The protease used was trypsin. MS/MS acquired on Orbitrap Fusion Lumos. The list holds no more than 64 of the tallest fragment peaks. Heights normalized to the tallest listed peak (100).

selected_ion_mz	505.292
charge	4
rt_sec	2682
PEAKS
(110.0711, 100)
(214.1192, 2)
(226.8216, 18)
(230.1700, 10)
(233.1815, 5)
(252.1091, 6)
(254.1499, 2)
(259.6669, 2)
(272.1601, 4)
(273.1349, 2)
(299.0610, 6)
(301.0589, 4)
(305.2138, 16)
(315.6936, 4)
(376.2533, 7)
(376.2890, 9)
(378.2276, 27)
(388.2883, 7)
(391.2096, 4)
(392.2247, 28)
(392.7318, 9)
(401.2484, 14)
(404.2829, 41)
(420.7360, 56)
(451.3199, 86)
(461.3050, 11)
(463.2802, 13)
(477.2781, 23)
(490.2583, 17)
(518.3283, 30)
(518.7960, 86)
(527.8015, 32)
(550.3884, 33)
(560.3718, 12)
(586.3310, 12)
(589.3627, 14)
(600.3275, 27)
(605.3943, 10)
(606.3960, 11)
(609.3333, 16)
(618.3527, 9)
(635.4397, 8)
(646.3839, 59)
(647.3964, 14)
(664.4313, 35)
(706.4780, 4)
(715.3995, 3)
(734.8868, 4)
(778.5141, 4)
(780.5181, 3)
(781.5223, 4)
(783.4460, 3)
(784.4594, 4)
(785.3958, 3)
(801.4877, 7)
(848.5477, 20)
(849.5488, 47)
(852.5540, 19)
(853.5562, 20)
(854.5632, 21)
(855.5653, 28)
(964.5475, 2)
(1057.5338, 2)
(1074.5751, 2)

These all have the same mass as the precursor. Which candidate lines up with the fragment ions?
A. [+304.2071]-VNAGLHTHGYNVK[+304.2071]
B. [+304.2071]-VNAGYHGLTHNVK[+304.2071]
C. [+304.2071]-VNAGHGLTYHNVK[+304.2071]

[+304.2071]-VNAGHGLTYHNVK[+304.2071], choice C. The b and y ions that match come to 10 for A, 13 for B and 20 for C.

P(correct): 99%
Ions assigned: y1 at 451.3199, y2 at 550.3884, y3 at 664.4313, y4 at 801.4877, y4++ at 401.2484, y5 at 964.5475, y8++ at 618.3527, y10++ at 715.3995, b1 at 404.2829, b2 at 518.3283, b3 at 589.3627, b4 at 646.3839, b5 at 783.4460, b5++ at 392.2247, b6++ at 420.7360, b7++ at 477.2781, b8++ at 527.8015, b9++ at 609.3333, b11++ at 734.8868, b11+++ at 490.2583, y4-NH3 at 784.4594, y4-NH3++ at 392.7318, b8-H2O++ at 518.7960, b9-H2O++ at 600.3275, a1 at 376.2890, internal NV at 214.1192, internal HN at 252.1091, internal GLT-H2O at 254.1499, internal GLT at 272.1601, imm. H at 110.0711, whole tag at 305.2138